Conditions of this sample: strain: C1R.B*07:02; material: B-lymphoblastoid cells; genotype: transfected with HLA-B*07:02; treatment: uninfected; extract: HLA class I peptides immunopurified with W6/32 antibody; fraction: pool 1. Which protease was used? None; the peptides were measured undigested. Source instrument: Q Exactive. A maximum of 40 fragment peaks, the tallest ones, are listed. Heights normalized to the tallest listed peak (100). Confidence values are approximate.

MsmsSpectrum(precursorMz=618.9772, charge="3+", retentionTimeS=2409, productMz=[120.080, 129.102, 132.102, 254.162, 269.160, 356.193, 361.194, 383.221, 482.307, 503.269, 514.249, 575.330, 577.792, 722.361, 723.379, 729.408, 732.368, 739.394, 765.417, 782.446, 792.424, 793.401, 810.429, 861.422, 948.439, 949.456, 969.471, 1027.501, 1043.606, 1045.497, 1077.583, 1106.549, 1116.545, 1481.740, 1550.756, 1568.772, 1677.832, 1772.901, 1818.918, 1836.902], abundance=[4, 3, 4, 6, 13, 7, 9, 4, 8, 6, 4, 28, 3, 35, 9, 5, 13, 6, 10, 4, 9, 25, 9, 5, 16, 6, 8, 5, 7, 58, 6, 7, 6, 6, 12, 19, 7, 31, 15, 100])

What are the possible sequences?
QPRPLM(+15.99)APSETQFSHL
Estimated confidence: confident, 99%
Competing matches: none

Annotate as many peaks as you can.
[(132.102, "y1+"), (269.160, "y2+"), (356.193, "y3+"), (503.269, "y4+"), (732.368, "y6+"), (861.422, "y7+"), (948.439, "y8+"), (1045.497, "y9+"), (1116.545, "y10+"), (739.394, "b6+"), (810.429, "b7+"), (514.249, "y9-H2O++"), (575.330, "b5-NH3+"), (722.361, "b6-NH3+"), (361.194, "b6-H2O++"), (792.424, "b7-H2O+"), (793.401, "b7-NH3+"), (1481.740, "b13-H2O+"), (1568.772, "b14-H2O+"), (254.162, "int(PR)"), (120.080, "immonium F")]